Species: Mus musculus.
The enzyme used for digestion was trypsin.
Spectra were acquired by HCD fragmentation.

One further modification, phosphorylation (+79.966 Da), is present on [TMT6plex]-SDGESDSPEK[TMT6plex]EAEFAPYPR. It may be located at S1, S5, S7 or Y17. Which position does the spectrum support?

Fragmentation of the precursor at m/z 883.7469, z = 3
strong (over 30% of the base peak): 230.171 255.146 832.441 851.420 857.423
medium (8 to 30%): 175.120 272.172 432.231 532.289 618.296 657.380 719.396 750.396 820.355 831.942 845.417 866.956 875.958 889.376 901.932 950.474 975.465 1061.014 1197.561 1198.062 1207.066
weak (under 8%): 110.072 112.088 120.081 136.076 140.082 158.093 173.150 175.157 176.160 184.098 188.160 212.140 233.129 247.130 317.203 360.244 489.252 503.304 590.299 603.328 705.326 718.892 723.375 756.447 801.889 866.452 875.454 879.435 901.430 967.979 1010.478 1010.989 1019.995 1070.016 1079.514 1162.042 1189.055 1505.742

Agreement with b(5) at 705.326 and b(6) at 820.355 is found for S7 but not for S5. The modification must be on S7, not on S1, to fit b(2) at 432.231, b(4) at 618.296 and b(6) at 820.355. The ion evidence from y(4) at 532.289, y(6) at 750.396 and y(12)^2+ at 831.942 matches a modified S7 and not a modification on Y17. The modification is assigned to S7: [TMT6plex]-SDGESDS[Phospho]PEK[TMT6plex]EAEFAPYPR.

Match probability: 99%
Peak assignments: 112.088 imm R-NH3, 120.081 imm F, 136.076 imm Y, 158.093 y(1)-NH3, 175.120 y(1), 230.171 tag ion, 255.146 y(2)-NH3, 272.172 y(2), 317.203 b(1), 432.231 b(2), 489.252 b(3), 532.289 y(4), 590.299 a(4), 603.328 y(5), 618.296 b(4), 705.326 b(5), 718.892 y(10)^2+, 750.396 y(6), 820.355 b(6), 831.942 y(12)^2+, 866.452 y(13)-H3PO4^2+, 866.956 y(13)-H3PO4^2+ isotope, 879.435 y(7), 889.376 b(7)-H3PO4, 901.430 b(13)-H3PO4^2+, 901.932 b(13)-H3PO4^2+ isotope, 950.474 y(8), 1010.478 b(15)-H3PO4^2+, 1079.514 y(9)